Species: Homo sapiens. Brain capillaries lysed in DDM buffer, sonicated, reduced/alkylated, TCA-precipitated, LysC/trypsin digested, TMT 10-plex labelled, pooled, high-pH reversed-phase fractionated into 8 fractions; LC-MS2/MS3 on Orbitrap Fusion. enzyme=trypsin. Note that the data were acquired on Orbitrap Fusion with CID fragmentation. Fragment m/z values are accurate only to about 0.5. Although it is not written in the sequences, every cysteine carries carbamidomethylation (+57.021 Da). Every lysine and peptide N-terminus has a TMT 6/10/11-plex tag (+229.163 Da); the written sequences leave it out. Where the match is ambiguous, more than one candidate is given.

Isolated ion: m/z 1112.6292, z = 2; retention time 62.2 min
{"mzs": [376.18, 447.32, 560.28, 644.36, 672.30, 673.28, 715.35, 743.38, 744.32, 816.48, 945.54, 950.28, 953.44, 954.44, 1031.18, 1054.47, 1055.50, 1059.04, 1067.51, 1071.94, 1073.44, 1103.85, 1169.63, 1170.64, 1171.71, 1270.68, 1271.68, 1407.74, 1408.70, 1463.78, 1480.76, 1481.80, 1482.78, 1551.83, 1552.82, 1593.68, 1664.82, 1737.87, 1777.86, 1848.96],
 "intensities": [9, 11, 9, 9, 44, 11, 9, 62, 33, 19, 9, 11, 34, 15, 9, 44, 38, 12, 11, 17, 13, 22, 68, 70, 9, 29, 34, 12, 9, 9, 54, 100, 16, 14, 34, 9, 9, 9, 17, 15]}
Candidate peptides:
1. EQGQAPITPQQ(deam)GQALAK [likely]
2. EQGQAPITPQ(deam)QGQALAK [long shot]
The peaks do not settle the modification site.
Protein: Rho-related GTP-binding protein RhoG (RHOG, P84095)
Taxon: Homo sapiens
Observed mass: 2223.244 Da
Assigned peaks for the first candidate: [(1481.80, "y12"), (1170.64, "y9"), (743.38, "b5"), (672.30, "b4"), (1054.47, "b8"), (1271.68, "y10"), (1552.82, "y13"), (953.44, "b7"), (744.32, "b5 isotope"), (1103.85, "parent-H2O^2+"), (816.48, "y6"), (1777.86, "b15"), (1482.78, "y12 isotope"), (1848.96, "b16"), (954.44, "b7 isotope"), (1073.44, "y8"), (673.28, "b4 isotope"), (447.32, "y2"), (644.36, "a4"), (376.18, "y1"), (715.35, "a5"), (1593.68, "b13"), (1664.82, "b14"), (1408.70, "b11"), (1171.71, "y9 isotope"), (1737.87, "y15"), (560.28, "y3"), (1463.78, "y12-H2O"), (945.54, "y7")]